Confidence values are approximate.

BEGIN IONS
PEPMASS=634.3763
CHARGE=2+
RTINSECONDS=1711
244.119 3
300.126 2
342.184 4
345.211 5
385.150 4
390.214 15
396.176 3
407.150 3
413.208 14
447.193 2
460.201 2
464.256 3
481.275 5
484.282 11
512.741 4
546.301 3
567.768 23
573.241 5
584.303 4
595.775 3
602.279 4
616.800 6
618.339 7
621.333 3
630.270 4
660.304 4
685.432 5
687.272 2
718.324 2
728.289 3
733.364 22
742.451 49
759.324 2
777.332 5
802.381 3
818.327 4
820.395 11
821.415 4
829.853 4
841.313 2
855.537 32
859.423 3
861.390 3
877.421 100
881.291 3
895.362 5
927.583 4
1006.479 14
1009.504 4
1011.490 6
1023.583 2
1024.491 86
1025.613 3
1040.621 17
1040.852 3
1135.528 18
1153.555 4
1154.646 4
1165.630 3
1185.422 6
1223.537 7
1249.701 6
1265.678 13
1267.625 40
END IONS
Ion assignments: 685.432 (y6) | 742.451 (y7 +G) | 855.537 (y8 +L) | 1040.621 (y10 +NA) | 1154.646 (y11 +N) | 342.184 (b3 +INN) | 413.208 (b4 +A) | 1023.583 (y10-17)
Leading candidate: INNALGQVLVAR (near certain)
Share of listed intensity explained: 20%; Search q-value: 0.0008; Protein: Tryptophan synthase (PDIGIT_LOCUS1452, A0A9W4U3N2); Species: Periconia digitata; Order not shown by the fragments: Q7-R12

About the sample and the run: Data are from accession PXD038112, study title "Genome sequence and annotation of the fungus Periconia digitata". The sample is from Periconia digitata. Sample details: strain: Y3 (CNCM I-4278); material: mycelium. Digestion enzyme: trypsin. MS instrument: timsTOF Pro.